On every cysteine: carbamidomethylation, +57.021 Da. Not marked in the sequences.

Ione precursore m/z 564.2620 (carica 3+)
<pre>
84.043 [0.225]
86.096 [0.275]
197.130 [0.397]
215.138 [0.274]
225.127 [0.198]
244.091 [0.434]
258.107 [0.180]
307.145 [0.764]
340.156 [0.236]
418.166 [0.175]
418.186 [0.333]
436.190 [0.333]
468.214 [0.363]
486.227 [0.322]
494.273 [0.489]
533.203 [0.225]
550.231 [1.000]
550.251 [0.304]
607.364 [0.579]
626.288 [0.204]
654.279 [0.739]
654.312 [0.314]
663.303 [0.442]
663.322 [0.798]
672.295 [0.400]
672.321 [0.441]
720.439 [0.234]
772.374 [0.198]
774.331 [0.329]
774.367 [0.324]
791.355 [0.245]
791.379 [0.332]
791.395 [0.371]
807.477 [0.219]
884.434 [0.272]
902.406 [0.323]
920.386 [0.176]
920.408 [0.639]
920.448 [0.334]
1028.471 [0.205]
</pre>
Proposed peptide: ELDQWVEQLNECK - 99%
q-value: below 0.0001; Protein match: Serine/threonine-protein phosphatase 2A catalytic subunit beta isoform (PPP2CB, P62714); Position in protein: 9-21; Organism: Homo sapiens; Stretches of unproven order: E1-Q4, C12-K13
Annotation: 84.043: E-18 immonium | 86.096: L/I immonium | 215.138: a2 | 225.127: b2-18 | 307.145: y2 | 340.156: b3-18 | 436.190: y3 | 468.214: b4-18 | 486.227: b4 | 533.203: y4-17 | 550.231: y4 | 654.279: b5-18 | 663.322: y5 | 672.295: b5 | 772.374: y12-18^2 | 774.331: y6-17 | 791.379: y6 | 902.406: y7-18 | 920.408: y7 | 1028.471: b8

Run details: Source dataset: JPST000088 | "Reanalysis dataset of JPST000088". Source species: Homo sapiens. Peptides were generated by digestion with trypsin. MS instrument: TripleTOF 5600.